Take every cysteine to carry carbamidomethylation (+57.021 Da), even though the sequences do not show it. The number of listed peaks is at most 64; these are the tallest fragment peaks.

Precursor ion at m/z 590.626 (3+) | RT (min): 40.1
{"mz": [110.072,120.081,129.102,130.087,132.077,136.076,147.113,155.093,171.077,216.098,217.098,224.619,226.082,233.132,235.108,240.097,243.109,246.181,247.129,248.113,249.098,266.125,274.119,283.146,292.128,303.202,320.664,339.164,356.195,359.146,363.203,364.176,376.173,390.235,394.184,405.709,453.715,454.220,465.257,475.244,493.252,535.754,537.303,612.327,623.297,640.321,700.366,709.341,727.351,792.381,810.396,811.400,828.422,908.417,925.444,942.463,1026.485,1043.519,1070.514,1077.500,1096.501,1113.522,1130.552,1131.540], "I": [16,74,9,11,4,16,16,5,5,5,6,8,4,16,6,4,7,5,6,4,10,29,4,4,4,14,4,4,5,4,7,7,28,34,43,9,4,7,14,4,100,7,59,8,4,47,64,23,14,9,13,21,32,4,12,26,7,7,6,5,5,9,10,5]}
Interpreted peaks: 147.113 y1 +K, 246.181 y2 +V, 303.202 y3 +G, 390.235 y4 +S, 537.303 y5 +F, 700.366 y6 +Y, 828.422 y7 +Q, 942.463 y8 +N, 1043.519 y9 +T, 1130.552 y10 +S, 266.125 b2 +HQ, 394.184 b3 +Q, 493.252 b4 +V, 247.129 b4++, 640.321 b5 +F, 320.664 b5++, 727.351 b6 +S, 364.176 b6++, 535.754 b9++ +TNQ, 129.102 y1-H2O, 130.087 y1-NH3, 811.400 y7-NH3, 405.709 y7-H2O++, 925.444 y8-NH3, 1026.485 y9-NH3, 1113.522 y10-NH3, 248.113 b2-H2O, 249.098 b2-NH3, 376.173 b3-H2O, 475.244 b4-H2O, 623.297 b5-NH3, 709.341 b6-H2O, 810.396 b7-H2O, 465.257 a4, 612.327 a5, 216.098 TN internal, 217.098 FS-H2O internal, 235.108 FS internal, 243.109 NQ internal, 292.128 QY internal, 356.195 QQV internal, 110.072 imm H, 120.081 imm F, 136.076 imm Y
First choice: HQQVFSTNQYFSGVK, 99%
Mods: none
Molecular formula: C80H116N22O24
Theoretical neutral mass: 1768.8533 Da
Matched intensity: 88%
Bonds covered: 13 of 14
Protein: Cyclin-dependent kinase-like 1 (CDKL1, Q00532)
Residues: 225-239
Species: Homo sapiens

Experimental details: The biological source of the sample is Homo sapiens. Proteins were cut into peptides with trypsin. Precursor fragmentation: HCD.